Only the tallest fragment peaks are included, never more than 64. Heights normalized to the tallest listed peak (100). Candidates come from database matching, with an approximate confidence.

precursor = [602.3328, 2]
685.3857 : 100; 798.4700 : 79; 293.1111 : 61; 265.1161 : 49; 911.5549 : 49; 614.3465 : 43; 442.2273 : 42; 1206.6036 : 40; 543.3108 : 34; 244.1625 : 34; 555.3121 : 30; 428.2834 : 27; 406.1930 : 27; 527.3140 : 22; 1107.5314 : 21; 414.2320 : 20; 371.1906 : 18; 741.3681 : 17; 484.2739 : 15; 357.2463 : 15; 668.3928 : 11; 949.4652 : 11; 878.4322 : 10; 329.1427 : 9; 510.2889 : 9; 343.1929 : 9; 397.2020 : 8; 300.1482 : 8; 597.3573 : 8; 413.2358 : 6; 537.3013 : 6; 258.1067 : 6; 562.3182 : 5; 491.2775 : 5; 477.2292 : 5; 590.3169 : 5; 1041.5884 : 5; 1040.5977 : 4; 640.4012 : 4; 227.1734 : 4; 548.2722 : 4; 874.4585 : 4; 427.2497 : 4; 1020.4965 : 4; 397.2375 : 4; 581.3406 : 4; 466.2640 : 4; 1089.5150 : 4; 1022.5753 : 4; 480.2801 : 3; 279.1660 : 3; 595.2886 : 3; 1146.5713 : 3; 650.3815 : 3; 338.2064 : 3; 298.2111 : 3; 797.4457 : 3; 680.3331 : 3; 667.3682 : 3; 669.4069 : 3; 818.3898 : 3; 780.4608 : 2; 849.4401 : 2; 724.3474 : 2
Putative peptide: YEILAAN[Deamidated]AIPK
Confidence: near certain, 99%
Other contenders: none
Error: -3.0 ppm; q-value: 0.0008; Protein: Myosin-11 (Myh11, O08638); Residues: 728-738; Precursor neutral mass: 1202.651 Da
What each peak is:
685.3857 : 100 "y7+"; 798.4700 : 79 "y8+"; 293.1111 : 61 "b2+"; 265.1161 : 49 "a2+"; 911.5549 : 49 "y9+"; 614.3465 : 43 "y6+"; 442.2273 : 42 "unassigned"; 1206.6036 : 40 "unassigned"; 543.3108 : 34 "y5+"; 244.1625 : 34 "y2+"; 555.3121 : 30 "unassigned"; 428.2834 : 27 "y4+"; 406.1930 : 27 "b3+"; 527.3140 : 22 "unassigned"; 1107.5314 : 21 "unassigned"; 414.2320 : 20 "unassigned"; 371.1906 : 18 "internal-LAAN[Deamidated]"; 741.3681 : 17 "unassigned"; 484.2739 : 15 "unassigned"; 357.2463 : 15 "y3+"; 668.3928 : 11 "unassigned"; 949.4652 : 11 "unassigned"; 878.4322 : 10 "unassigned"; 329.1427 : 9 "internal-AAN[Deamidated]A"; 510.2889 : 9 "unassigned"; 343.1929 : 9 "y7++"; 397.2020 : 8 "internal-N[Deamidated]AIP"; 300.1482 : 8 "unassigned"; 597.3573 : 8 "unassigned"; 413.2358 : 6 "unassigned"; 537.3013 : 6 "unassigned"; 258.1067 : 6 "internal-AAN[Deamidated]"; 562.3182 : 5 "a5+"; 491.2775 : 5 "unassigned"; 477.2292 : 5 "unassigned"; 590.3169 : 5 "b5+"; 1041.5884 : 5 "unassigned"; 1040.5977 : 4 "y10+"; 640.4012 : 4 "unassigned"; 227.1734 : 4 "internal-IL"; 548.2722 : 4 "unassigned"; 874.4585 : 4 "unassigned"; 427.2497 : 4 "internal-EILA"; 1020.4965 : 4 "unassigned"; 397.2375 : 4 "unassigned"; 581.3406 : 4 "unassigned"; 466.2640 : 4 "unassigned"; 1089.5150 : 4 "unassigned"; 1022.5753 : 4 "y10-H2O+"; 480.2801 : 3 "unassigned"; 279.1660 : 3 "unassigned"; 595.2886 : 3 "unassigned"; 1146.5713 : 3 "unassigned"; 650.3815 : 3 "unassigned"; 338.2064 : 3 "unassigned"; 298.2111 : 3 "internal-ILA"; 797.4457 : 3 "unassigned"; 680.3331 : 3 "unassigned"; 667.3682 : 3 "unassigned"; 669.4069 : 3 "unassigned"; 818.3898 : 3 "unassigned"; 780.4608 : 2 "unassigned"; 849.4401 : 2 "unassigned"; 724.3474 : 2 "unassigned"

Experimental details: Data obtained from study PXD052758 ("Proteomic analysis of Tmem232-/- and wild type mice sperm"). The specimen is from Mus musculus. Recorded for this sample: material: sperm from caudal epididymis; time: 8 weeks old; multiplexed genotypes: Tmem232 knockout and wild type. The digestion used trypsin. The experiment used timsTOF Pro as its mass spectrometer. Multiply charged fragments may be listed at their singly charged m/z, since the data were charge-deconvoluted.